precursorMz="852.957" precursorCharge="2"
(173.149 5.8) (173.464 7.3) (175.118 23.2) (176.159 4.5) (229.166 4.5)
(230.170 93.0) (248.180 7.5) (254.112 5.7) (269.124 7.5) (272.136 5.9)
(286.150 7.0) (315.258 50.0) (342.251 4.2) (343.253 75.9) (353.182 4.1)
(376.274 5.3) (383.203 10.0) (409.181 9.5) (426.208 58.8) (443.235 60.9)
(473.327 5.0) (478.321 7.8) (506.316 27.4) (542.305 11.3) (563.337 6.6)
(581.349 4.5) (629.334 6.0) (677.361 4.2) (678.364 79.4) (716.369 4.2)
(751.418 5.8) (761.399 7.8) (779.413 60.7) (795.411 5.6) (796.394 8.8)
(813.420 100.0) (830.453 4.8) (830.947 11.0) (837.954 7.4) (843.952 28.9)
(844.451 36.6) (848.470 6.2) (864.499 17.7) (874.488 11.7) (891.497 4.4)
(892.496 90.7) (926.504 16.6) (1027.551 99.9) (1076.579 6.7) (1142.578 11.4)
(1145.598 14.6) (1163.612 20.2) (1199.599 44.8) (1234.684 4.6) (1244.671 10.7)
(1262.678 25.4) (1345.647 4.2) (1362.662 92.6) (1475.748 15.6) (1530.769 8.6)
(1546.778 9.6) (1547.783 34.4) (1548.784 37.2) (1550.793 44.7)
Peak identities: 175.118 = y1, 443.235 = y4, 542.305 = y5, 629.334 = y6, 716.369 = y7, 813.420 = y8, 926.504 = y9, 1027.551 = y10, 1142.578 = y11, 1199.599 = y12, 1362.662 = y13, 343.253 = b1, 506.316 = b2, 563.337 = b3, 678.364 = b4, 779.413 = b5, 892.496 = b6, 1076.579 = b8, 1163.612 = b9, 1262.678 = b10, 272.136 = y2-17, 426.208 = y4-17, 795.411 = y8-18, 796.394 = y8-17, 1345.647 = y13-17, 761.399 = b5-18, 874.488 = b6-18, 1145.598 = b9-18, 1244.671 = b10-18, 315.258 = a1, 478.321 = a2, 751.418 = a5, 864.499 = a6, 1234.684 = a10, 843.952 = precursor-18^2, 844.451 = precursor-17^2, 269.124 = internal PGN, 230.170 = cleaved tag
Ranked matches:
#1 (+229.16)-IYGDTIPSSVPGNR, confident, 99%
Modifications: a TMT 6/10/11-plex tag on the N-terminus; Molecular formula: C72[13C]4H122N19[15N]O24; Intensity explained: 82%; Bond coverage: 11 of 13; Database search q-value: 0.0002; Protein match: Succinate-semialdehyde dehydrogenase (CTHT_0073510, G0SHV5); Taxon: Chaetomium thermophilum

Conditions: Species: Thermochaetoides thermophila. Experimental condition: strain: CGMCC 3.17990; material: mycelium; medium: CCM medium; time: 3 days growth; temperature: 30, 50 and 55 °C mixed in one TMT set; fraction: 9. Proteins were proteolysed with trypsin. The mass spectrometer used was Q Exactive Plus, with HCD as the fragmentation method.